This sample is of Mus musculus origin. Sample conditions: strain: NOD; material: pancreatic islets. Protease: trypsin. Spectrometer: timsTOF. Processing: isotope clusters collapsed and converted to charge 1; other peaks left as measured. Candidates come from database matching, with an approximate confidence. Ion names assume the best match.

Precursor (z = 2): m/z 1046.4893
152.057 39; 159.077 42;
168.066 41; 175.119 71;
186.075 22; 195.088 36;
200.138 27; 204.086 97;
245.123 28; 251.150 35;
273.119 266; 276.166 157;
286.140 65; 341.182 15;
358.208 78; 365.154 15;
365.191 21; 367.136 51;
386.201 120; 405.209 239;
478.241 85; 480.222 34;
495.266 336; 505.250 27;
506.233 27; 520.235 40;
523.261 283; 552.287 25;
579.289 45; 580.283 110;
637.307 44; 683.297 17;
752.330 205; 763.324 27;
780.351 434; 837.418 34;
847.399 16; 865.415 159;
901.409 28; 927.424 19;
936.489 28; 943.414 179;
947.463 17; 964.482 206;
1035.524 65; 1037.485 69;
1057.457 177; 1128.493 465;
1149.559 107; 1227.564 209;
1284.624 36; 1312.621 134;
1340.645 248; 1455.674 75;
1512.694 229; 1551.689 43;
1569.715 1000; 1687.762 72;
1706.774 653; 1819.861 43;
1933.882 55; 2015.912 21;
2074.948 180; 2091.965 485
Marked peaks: 175.119: y1, 276.166: y2, 405.209: y3, 520.235: y4, 683.297: y5, 780.351: y6, 943.414: y7, 1057.457: y8, 1128.493: y9, 1227.564: y10, 1340.645: y11, 1455.674: y12, 1512.694: y13, 1569.715: y14, 1706.774: y15, 1819.861: y16, 159.077: b2, 273.119: b3, 386.201: b4, 523.261: b5, 580.283: b6, 637.307: b7, 752.330: b8, 865.415: b9, 964.482: b10, 1035.524: b11, 1149.559: b12, 1312.621: b13, 1687.762: b16, 763.324: y6-NH3, 505.250: b5-H2O, 506.233: b5-NH3, 847.399: b9-H2O, 947.463: b10-NH3, 245.123: a3, 358.208: a4, 495.266: a5, 552.287: a6, 837.418: a9, 936.489: a10, 1284.624: a13, 1037.485: precursor-H2O++, 2091.965: precursor, 195.088: internal HG, 251.150: internal LH, 286.140: internal GDL, 365.191: internal NLH, 367.136: internal HGGD
Possible peptides:
  SANLHGGDLVANYPYDETR - 0.99
Mods: none | Precursor mass error: -0.8 ppm | Matched intensity: 91% | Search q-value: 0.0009 | Protein: Carboxypeptidase E (Cpe, Q00493) | Position in protein: 244-262 | Observed mass: 2090.964 Da | Termini: one end was not made by the enzyme